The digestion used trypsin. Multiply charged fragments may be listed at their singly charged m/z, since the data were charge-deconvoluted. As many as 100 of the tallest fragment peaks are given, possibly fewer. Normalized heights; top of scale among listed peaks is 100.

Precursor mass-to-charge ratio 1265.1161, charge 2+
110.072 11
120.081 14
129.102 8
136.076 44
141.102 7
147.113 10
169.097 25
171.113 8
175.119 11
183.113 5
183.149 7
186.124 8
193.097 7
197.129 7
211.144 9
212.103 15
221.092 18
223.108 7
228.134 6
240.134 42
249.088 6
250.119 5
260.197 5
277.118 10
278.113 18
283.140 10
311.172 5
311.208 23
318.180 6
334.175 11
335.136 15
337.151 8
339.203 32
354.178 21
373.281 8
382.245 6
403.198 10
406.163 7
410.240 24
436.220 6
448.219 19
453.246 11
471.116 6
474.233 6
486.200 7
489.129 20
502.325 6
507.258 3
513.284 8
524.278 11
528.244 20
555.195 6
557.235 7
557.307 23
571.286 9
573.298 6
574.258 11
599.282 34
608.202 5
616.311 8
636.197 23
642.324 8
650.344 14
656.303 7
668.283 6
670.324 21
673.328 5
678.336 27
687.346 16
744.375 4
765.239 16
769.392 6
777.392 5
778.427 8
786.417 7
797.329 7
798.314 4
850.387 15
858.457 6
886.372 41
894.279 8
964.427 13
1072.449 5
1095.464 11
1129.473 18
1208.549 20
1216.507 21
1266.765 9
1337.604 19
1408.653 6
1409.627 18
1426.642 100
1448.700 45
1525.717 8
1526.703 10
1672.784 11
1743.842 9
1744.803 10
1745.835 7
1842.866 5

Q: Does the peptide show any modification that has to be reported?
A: Negative.

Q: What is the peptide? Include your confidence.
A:
* IGYNPAAVAFVPISGWHGDNMLEA | confident, 99%

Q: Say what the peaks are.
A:
110.072,Imm-H
120.081,Imm-F
136.076,Imm-Y
171.113,b2
240.134,internal PAA
283.140,internal NPA
318.180,internal VAF
334.175,b3
335.136,internal GYN
339.203,internal PAAV
354.178,internal NPAA
410.240,internal PAAVA
448.219,b4
528.244,b5-NH3
557.307,internal PAAVAF
599.282,b6-NH3
616.311,b6
656.303,y12-H2O++
670.324,b7-NH3
678.336,internal PISGWH
687.346,b7
769.392,b8-NH3
786.417,b8
886.372,y8
1072.449,y9
1129.473,y10
1216.507,y11
1408.653,y13-H2O
1409.627,y13-NH3
1426.642,y13
1525.717,y14
1672.784,y15
1743.842,y16
1842.866,y17

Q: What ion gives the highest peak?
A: m/z 1426.642 is identified as y13, representing the last 13 residues (PISGWHGDNMLEA), charge 1+.